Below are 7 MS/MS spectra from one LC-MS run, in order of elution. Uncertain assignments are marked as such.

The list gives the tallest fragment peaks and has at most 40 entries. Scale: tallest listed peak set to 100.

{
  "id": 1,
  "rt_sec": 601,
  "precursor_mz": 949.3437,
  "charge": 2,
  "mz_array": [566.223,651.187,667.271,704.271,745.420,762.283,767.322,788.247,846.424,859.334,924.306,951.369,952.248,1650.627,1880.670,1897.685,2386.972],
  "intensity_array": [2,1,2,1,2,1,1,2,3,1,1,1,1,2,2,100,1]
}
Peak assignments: 566.223: y5, 667.271: y6, 704.271: y11²⁺, 1650.627: y13, 651.187: b5, 788.247: b6, 1897.685: precursor
Peptide: SC[Carbamidomethyl]QDC[Carbamidomethyl]HQWETC[Carbamidomethyl]DGSK, fairly high
Elemental formula: C73H108N24O30S3
Calculated monoisotopic mass: 1896.6825 Da

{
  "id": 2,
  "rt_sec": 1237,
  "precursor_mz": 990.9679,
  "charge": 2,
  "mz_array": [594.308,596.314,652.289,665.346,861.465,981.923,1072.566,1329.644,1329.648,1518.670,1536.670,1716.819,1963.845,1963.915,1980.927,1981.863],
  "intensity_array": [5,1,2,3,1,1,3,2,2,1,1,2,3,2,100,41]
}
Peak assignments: 594.308: y5, 665.346: y6, 861.465: y8, 1072.566: y10, 1329.648: y12, 1716.819: y16, 652.289: b6, 1980.927: precursor
Peptide: YTSTAQPC[Carbamidomethyl]PNPVAPQHGR, fairly high
Elemental formula: C84H129N27O27S
Calculated monoisotopic mass: 1979.9272 Da

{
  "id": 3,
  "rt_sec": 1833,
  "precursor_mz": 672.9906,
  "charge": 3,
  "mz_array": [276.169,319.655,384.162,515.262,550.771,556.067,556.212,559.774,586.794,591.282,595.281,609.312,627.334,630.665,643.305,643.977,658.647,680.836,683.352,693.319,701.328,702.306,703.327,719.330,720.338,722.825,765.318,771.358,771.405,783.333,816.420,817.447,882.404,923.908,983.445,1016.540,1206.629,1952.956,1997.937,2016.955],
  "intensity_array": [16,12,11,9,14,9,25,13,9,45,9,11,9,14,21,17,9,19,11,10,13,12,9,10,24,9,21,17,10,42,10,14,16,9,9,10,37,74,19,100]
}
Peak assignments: 556.212: y4, 783.333: y6, 882.404: y7, 983.445: y8, 771.358: y13²⁺, 719.330: y6-CH4SO, 765.318: y6-H2O, 559.774: b10-NH3²⁺, 609.312: b11-NH3²⁺, 2016.955: precursor
Peptide: AEFKVDKDTTVQVDM[Oxidation]M[Oxidation]K, fairly high
Elemental formula: C85H141N21O31S2
Calculated monoisotopic mass: 2015.9544 Da

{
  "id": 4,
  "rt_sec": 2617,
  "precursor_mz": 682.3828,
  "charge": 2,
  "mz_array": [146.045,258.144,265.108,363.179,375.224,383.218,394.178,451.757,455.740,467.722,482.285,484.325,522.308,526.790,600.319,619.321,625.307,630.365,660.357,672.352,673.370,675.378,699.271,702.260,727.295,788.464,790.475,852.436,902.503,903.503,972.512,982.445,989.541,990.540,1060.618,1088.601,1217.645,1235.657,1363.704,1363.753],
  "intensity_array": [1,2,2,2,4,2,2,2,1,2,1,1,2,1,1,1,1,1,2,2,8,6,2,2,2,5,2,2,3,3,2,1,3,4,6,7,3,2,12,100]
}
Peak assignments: 375.224: y3, 852.436: y7, 675.378: b5, 788.464: b6, 902.503: b7, 451.757: b7²⁺, 989.541: b8, 1088.601: b9, 1217.645: b10, 258.144: y2-H2O, 672.352: y6-NH3, 972.512: b8-NH3, 600.319: b10-H2O²⁺, 673.370: precursor-H2O²⁺, 1363.753: precursor, 990.540: b8 M+1
Peptide: LRLEYLNSVEK, low; alternatively LRLEYINSVEK, low

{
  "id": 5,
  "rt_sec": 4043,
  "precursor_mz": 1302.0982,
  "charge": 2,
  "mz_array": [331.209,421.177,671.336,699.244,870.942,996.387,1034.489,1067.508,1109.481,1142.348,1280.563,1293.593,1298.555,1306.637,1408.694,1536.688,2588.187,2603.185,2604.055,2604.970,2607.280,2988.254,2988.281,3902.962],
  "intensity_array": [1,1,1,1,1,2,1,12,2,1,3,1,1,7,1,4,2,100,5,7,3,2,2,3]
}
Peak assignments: 331.209: y3, 671.336: y6, 1067.508: y10, 1306.637: y13, 996.387: b9, 1109.481: b10, 1536.688: b15, 1034.489: y20-H2O²⁺, 1293.593: precursor-NH3²⁺, 2603.185: precursor
Peptide: SDPSMYTDVISTPAAPPDSNPEGVR, fairly high
Elemental formula: C110H171N29O42S
Calculated monoisotopic mass: 2602.1857 Da

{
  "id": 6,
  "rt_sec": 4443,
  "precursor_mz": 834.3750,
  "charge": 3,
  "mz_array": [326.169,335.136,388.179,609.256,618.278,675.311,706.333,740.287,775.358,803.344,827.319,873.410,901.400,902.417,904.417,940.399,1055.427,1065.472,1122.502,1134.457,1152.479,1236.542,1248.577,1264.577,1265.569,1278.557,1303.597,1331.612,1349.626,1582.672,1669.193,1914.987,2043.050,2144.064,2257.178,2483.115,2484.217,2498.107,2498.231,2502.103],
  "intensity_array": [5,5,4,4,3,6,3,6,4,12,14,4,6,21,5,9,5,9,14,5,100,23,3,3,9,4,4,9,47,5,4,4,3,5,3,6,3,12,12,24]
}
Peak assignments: 740.287: y6, 827.319: y7, 940.399: y8, 1055.427: y9, 1152.479: y10, 1265.569: y11, 803.344: b7, 902.417: b8, 1065.472: b9, 1122.502: b10, 1236.542: b11, 1349.626: b12, 675.311: b12²⁺, 1134.457: y10-H2O, 1582.672: y14-NH3, 1331.612: b12-H2O, 775.358: a7, 326.169: int LPD, 335.136: int NGY
Peptide: MHSINGYVYGNLPDLSMC[Carbamidomethyl]MGNK, high
Elemental formula: C106H165N29O33S4
Calculated monoisotopic mass: 2500.1007 Da

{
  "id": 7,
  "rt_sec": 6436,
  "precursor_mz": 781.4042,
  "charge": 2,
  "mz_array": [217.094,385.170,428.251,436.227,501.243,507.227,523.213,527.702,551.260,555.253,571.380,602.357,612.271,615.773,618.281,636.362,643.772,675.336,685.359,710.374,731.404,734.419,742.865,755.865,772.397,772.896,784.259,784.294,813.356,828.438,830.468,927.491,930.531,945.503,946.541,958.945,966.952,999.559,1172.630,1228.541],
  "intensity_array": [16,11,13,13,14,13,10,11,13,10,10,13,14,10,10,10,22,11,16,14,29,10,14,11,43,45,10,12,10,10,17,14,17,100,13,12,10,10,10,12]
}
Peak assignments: 602.357: y6, 731.404: y7, 830.468: y8, 945.503: y9, 1172.630: y11, 927.491: y9-H2O, 772.397: precursor-H2O²⁺, 772.896: precursor-NH3²⁺
Peptide: QNFNLDVELSVAGR, fairly high
Elemental formula: C67H108N20O23
Calculated monoisotopic mass: 1560.7896 Da

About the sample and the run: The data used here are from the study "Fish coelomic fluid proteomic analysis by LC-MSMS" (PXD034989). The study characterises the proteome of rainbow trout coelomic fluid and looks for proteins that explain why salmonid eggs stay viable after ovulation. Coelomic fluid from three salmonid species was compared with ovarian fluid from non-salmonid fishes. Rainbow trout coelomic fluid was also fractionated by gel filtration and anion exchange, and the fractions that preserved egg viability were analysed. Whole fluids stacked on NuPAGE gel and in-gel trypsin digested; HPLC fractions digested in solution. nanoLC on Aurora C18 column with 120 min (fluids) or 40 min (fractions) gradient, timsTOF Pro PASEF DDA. The peptides result from digestion with trypsin. Spectra were acquired on timsTOF Pro.